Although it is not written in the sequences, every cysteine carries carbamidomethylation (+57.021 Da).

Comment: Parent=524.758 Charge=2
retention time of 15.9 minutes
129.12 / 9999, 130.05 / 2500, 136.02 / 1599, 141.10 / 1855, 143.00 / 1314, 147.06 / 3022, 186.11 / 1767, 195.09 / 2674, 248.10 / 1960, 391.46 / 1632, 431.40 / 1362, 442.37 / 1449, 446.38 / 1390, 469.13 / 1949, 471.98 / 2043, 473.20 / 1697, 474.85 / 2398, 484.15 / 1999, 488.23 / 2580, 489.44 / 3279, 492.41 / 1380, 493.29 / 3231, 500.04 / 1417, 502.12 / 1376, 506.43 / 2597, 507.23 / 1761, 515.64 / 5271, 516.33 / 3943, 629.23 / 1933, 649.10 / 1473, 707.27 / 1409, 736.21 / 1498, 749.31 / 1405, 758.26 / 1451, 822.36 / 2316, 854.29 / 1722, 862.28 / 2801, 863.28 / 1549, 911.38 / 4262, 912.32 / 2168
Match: HGFSAEATTK
Confidence: 99%
Lower-ranked matches: none
Elemental formula: C45H69N13O16
Calculated monoisotopic mass: 1047.4985 Da
Source protein: Calponin-homology (CH) domain-containing protein (A0A913Y7K3)
Protein positions: 8-17
Neutral mass: 1047.501 Da
Order not shown by the fragments: S4-A5, A7-T8
Ion assignments:
129.12 / 9999 y1-H2O+, 130.05 / 2500 ?, 136.02 / 1599 ?, 141.10 / 1855 ?, 143.00 / 1314 ?, 147.06 / 3022 y1+, 186.11 / 1767 ?, 195.09 / 2674 b2+, 248.10 / 1960 y2+, 391.46 / 1632 ?, 431.40 / 1362 ?, 442.37 / 1449 ?, 446.38 / 1390 ?, 469.13 / 1949 ?, 471.98 / 2043 ?, 473.20 / 1697 ?, 474.85 / 2398 ?, 484.15 / 1999 ?, 488.23 / 2580 ?, 489.44 / 3279 ?, 492.41 / 1380 ?, 493.29 / 3231 ?, 500.04 / 1417 b5+, 502.12 / 1376 ?, 506.43 / 2597 ?, 507.23 / 1761 ?, 515.64 / 5271 prec-H2O++, 516.33 / 3943 ?, 629.23 / 1933 b6+, 649.10 / 1473 ?, 707.27 / 1409 y7+, 736.21 / 1498 ?, 749.31 / 1405 ?, 758.26 / 1451 ?, 822.36 / 2316 ?, 854.29 / 1722 y8+, 862.28 / 2801 ?, 863.28 / 1549 ?, 911.38 / 4262 y9+, 912.32 / 2168 y9+ M+1

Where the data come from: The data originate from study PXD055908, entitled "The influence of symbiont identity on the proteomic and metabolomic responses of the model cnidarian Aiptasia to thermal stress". Origin (species): Exaiptasia diaphana. Sample details: material: host tissue fraction (symbionts removed). Cleavage enzyme: trypsin. Which instrument and fragmentation? Orbitrap Fusion Lumos and HCD. The fragment scans are low resolution (about ±0.5 m/z).